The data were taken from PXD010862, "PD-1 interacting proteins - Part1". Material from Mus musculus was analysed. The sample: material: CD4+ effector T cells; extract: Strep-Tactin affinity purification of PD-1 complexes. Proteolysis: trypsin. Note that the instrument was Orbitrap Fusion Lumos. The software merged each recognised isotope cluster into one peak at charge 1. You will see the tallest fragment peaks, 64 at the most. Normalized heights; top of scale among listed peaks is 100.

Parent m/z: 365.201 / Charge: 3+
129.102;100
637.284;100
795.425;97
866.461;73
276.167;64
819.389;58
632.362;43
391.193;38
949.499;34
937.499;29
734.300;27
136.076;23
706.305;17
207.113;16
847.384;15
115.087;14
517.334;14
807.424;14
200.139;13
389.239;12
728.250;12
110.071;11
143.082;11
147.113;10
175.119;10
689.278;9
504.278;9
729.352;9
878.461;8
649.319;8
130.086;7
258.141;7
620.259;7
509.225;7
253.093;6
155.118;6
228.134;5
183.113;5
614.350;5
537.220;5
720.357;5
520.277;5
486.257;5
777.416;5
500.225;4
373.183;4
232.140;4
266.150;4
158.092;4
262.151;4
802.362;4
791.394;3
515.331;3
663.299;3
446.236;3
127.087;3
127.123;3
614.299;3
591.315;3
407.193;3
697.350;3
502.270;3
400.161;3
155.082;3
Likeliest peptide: [Carbamidomethyl]-VAAYDKLEK (prob. 0.80); or anything else (prob. 0.20)
Neutral mass: 1092.581 Da
Fragment matches: 115.087: int AA-CO | 129.102: a(1) | 130.086: y(1)-NH3 | 136.076: immonium Y | 143.082: int AA | 147.113: y(1) | 200.139: a(2) | 228.134: b(2) | 389.239: y(3) | 407.193: int YDK | 486.257: int DKLE | 517.334: y(4) | 520.277: int YDKL | 614.350: y(5)-H2O | 632.362: y(5) | 777.416: y(6)-H2O | 795.425: y(6) | 866.461: y(7) | 937.499: y(8)